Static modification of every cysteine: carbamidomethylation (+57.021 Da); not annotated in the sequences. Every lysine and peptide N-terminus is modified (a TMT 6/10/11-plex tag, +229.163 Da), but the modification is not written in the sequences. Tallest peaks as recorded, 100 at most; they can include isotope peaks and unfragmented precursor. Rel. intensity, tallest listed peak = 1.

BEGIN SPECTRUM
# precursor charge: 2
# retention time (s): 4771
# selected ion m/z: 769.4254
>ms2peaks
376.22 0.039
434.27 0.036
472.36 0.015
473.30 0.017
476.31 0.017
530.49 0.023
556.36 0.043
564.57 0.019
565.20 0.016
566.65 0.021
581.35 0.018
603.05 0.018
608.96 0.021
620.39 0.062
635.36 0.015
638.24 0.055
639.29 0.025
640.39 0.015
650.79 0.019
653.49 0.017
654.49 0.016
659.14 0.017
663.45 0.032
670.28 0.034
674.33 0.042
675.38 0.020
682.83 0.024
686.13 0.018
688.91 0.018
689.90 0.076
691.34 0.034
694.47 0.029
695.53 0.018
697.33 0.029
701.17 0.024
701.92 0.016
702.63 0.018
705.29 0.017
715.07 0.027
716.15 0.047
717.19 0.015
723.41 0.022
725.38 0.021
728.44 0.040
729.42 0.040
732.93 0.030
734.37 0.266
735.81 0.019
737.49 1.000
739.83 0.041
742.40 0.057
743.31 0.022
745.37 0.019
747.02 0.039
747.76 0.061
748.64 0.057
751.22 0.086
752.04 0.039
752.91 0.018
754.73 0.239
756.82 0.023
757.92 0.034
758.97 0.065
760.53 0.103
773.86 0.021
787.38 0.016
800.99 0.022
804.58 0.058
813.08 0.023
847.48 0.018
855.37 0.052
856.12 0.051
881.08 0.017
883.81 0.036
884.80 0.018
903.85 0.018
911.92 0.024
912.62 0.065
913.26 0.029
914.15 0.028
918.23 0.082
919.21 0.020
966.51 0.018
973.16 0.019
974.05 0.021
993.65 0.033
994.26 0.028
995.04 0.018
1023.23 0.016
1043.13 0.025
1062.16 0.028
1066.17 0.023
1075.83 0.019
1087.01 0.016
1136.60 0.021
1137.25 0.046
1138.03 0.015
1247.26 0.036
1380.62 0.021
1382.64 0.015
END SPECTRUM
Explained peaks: 376.22: y_1 +K | 734.37: y_4 +NPM[Oxidation] | 691.34: b_4 | 804.58: b_5 +L | 674.33: b_4-NH3 | 918.23: b_6 or y_6 | 760.53: p-H2O++ | 675.38: b_4-NH3 M+1
Peptide: DFQALNPM[Oxidation]K (0.90)
Modified residues: oxidation on M8; Intensity explained: 15%; Bond coverage: 3 of 8; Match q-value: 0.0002; From protein: Maleylacetoacetate isomerase (GSTZ1, O43708); Location: 49-57; Species: Homo sapiens; Order not shown by the fragments: D1-A4, N6-M8

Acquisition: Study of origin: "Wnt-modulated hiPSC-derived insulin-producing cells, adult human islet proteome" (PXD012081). Organism: Homo sapiens. Sample conditions: run type: fraction series; material: hiPSC-derived pancreatic endocrine cells and adult pancreatic islets (mixed in TMT pool); extract: basic pH reversed-phase peptide fraction. Protein digestion was performed with trypsin. Fragmentation: CID; instrument: Orbitrap Fusion. The fragment scans are low resolution (about ±0.5 m/z).